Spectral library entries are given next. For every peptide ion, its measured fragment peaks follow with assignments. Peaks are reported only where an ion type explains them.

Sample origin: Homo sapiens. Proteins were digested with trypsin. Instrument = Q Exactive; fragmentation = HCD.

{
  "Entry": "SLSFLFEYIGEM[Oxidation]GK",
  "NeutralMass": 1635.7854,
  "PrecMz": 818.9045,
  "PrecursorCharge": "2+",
  "peak_mz": [120.08,129.10,130.09,136.08,147.11,173.13,201.12,204.14,207.11,235.11,270.15,277.12,288.16,330.18,348.20,351.17,417.22,473.24,537.24,650.32,749.38,1025.49,1138.58,1202.58],
  "h": [0.539,0.054,0.076,0.166,0.058,1.000,0.589,0.109,0.318,0.347,0.647,0.140,0.113,0.133,0.111,0.152,0.385,0.386,0.465,0.161,0.320,0.422,0.148,0.118],
  "annotation": ["immonium F","y1-H2O","y1-NH3","immonium Y","y1","a2","b2","y2","internal-SF-CO","internal-SF","b3-H2O","internal-FE","b3","internal-LSF-H2O","internal-LSF","y3","b4-H2O","y5-CH4SO","y5","y6","y7-CH4SO","y9-CH4SO","y10-CH4SO","y10"]
}
P(correct): 0.99

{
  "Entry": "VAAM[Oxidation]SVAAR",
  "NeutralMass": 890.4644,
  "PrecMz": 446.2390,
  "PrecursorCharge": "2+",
  "peak_mz": [72.08,112.09,143.12,157.11,158.09,171.11,175.12,242.15,317.19,325.67,416.26,503.29,586.33,650.32,657.37,721.37,728.41],
  "h": [1.000,0.036,0.470,0.033,0.047,0.414,0.252,0.069,0.060,0.056,0.125,0.430,0.058,0.051,0.235,0.062,0.096],
  "annotation": ["immonium V","immonium R-NH3","a2","y1-H2O","y1-NH3","b2","y1","b3","y3","y6++","y4","y5","y6-CH4SO","y6","y7-CH4SO","y7","y8-CH4SO"]
}
P(correct): 0.99

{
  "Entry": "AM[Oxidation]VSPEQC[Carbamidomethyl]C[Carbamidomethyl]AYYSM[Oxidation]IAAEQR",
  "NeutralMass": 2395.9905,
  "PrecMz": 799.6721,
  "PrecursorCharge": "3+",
  "peak_mz": [175.12,185.09,187.11,219.08,227.10,235.08,284.16,303.18,318.15,348.16,355.16,387.17,392.11,405.18,432.22,503.26,574.30,687.38,770.42,921.45,1020.51,1084.51,1150.44],
  "h": [0.431,0.075,0.074,0.686,0.148,0.141,0.082,0.556,0.164,0.116,0.334,0.090,0.139,0.303,0.291,0.611,1.000,0.596,0.262,0.540,0.517,0.352,0.121],
  "annotation": ["y1","internal-SP","internal-VS","b2","internal-PE","internal-SM[Oxidation]","internal-VSP","y2","b3","internal-SM[Oxidation]I","internal-PEQ","b4-H2O","internal-C[Carbamidomethyl]C[Carbamidomethyl]A","b4","y3","y4","y5","y6","y7-CH4SO","y8","y9-CH4SO","y9","b10"]
}
P(correct): 0.99

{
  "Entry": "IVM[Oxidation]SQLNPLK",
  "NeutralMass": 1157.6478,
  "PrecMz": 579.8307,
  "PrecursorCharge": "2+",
  "peak_mz": [84.05,84.08,86.10,87.06,101.07,129.10,130.09,147.11,183.15,185.16,211.14,213.16,216.10,247.11,260.20,357.25,360.20,363.13,454.27,471.29,584.37,688.37,695.41,799.47,882.50,946.50],
  "h": [0.102,0.102,1.000,0.042,0.116,0.133,0.075,0.189,0.071,0.547,0.062,0.193,0.044,0.033,0.046,0.289,0.048,0.069,0.045,0.125,0.045,0.046,0.042,0.212,0.193,0.091],
  "annotation": ["immonium Q-NH3","immonium K-NH3","immonium L/I","immonium N","immonium Q","y1-H2O","y1-NH3","y1","internal-PL-CO","a2","internal-PL","b2","internal-SQ","internal-VM[Oxidation]","y2","y3","b3","internal-M[Oxidation]SQ","y4-NH3","y4","y5","b6","y6-NH3","y7","y8-CH4SO","y8"]
}
P(correct): 0.99

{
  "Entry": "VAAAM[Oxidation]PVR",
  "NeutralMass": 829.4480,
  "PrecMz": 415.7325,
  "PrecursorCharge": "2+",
  "peak_mz": [70.07,72.08,115.09,143.08,143.12,158.09,171.11,175.12,354.22,371.24,518.28,525.32,589.32,596.35,660.36,667.39,731.38],
  "h": [0.118,1.000,0.044,0.045,0.334,0.030,0.323,0.123,0.039,0.194,0.033,0.041,0.034,0.237,0.084,0.130,0.035],
  "annotation": ["immonium P","immonium V","internal-AA-CO","internal-AA","a2","y1-NH3","b2","y1","y3-NH3","y3","y4","y5-CH4SO","y5","y6-CH4SO","y6","y7-CH4SO","y7"]
}
P(correct): 0.99